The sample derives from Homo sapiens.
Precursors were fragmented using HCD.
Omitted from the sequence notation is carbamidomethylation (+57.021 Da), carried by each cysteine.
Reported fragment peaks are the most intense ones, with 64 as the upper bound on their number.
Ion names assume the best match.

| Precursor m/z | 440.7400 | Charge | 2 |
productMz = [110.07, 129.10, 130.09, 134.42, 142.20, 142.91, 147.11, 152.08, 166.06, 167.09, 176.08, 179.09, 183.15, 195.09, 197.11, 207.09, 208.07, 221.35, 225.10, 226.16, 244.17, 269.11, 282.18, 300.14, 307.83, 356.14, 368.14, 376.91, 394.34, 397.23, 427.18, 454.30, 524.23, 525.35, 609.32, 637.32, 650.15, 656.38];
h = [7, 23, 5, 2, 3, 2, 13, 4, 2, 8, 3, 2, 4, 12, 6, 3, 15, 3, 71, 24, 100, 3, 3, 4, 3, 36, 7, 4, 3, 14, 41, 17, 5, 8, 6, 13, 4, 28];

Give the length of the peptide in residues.
8 residues.

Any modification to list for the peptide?
No, none.

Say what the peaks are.
y1 +K 147.11, y2 +P 244.17, y4 +PL 454.30, y5 +A 525.35, y6 +M 656.38, y7^2+ +H 397.23, b2 +SH 225.10, b3 +M 356.14, b4 +A 427.18, b5 +P 524.23, b6 +L 637.32, y1-18 129.10, y1-17 130.09, y2-18 226.16, b2-18 207.09, a2 197.11, internal HM 269.11, internal APL 282.18, internal MAP 300.14, immonium H 110.07

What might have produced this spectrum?
#1 SHMAPLPK (90%)

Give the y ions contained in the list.
y1, y2, y4, y5, y6 and y7.

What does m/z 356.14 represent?
The peak at m/z 356.14 is the ion b3, which here means the first 3 residues (SHM), charge 1+.

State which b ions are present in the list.
b2, b3, b4, b5 and b6.